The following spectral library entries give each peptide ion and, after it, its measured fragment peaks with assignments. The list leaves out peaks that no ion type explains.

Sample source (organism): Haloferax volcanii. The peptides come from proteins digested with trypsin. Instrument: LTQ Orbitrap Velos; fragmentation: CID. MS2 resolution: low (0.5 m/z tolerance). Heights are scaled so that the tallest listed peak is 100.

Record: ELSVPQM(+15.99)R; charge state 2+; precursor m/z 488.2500
312.25[5] = b3-H2O
330.22[5] = b3
411.35[15] = b4-H2O
429.22[8] = b4
547.34[100] = y4
548.51[17] = y4 M+1
733.56[11] = y6
734.69[3] = y6 M+1
Confidence: probable, 90%

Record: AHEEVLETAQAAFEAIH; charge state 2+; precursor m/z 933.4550
538.45[37] = a5
651.29[63] = y12^2+
687.53[50] = y6
758.50[65] = y7
957.68[56] = y9
962.52[42] = b9-H2O
980.71[100] = b9
1058.76[89] = y10
1179.73[42] = b11
1187.79[48] = y11
1300.87[80] = y12
1397.93[35] = b13
Confidence: secure, 99%

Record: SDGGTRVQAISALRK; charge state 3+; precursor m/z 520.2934
203.09[6] = b2
379.99[5] = y7^2+
416.41[10] = y3
453.18[22] = y13^3+
574.53[38] = y5
575.57[11] = y5 M+1
628.94[4] = b13^2+
650.69[18] = y12^2+
679.28[100] = y13^2+
687.68[8] = y6
707.20[6] = b14^2+
736.84[9] = y14^2+
872.59[6] = b9
Confidence: secure, 99%